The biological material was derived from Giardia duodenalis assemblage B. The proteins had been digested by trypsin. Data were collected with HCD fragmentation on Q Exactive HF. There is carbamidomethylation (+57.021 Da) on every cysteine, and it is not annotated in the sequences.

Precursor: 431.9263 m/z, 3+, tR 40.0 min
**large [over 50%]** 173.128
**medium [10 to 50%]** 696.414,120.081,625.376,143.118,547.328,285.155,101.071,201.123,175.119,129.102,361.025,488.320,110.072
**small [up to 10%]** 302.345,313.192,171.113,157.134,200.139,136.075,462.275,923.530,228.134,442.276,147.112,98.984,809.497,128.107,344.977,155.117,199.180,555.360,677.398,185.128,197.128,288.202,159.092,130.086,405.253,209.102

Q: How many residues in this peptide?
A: Number of residues: 12.

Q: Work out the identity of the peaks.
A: 110.072 (imm(H)), 143.118 (internal-GL-CO), 157.134 (internal-LA-CO), 171.113 (internal-GL), 173.128 (a2), 175.119 (y1), 185.128 (internal-LA), 200.139 (internal-LN-CO), 201.123 (b2), 209.102 (internal-AH), 228.134 (internal-LN), 285.155 (internal-GLN), 288.202 (y2), 313.192 (y5++), 405.253 (y7++), 462.275 (y8++), 488.320 (y4), 547.328 (y10++), 625.376 (y5), 696.414 (y6), 809.497 (y7)

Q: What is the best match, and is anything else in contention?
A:
1. TVGLNLAHSLLR	0.99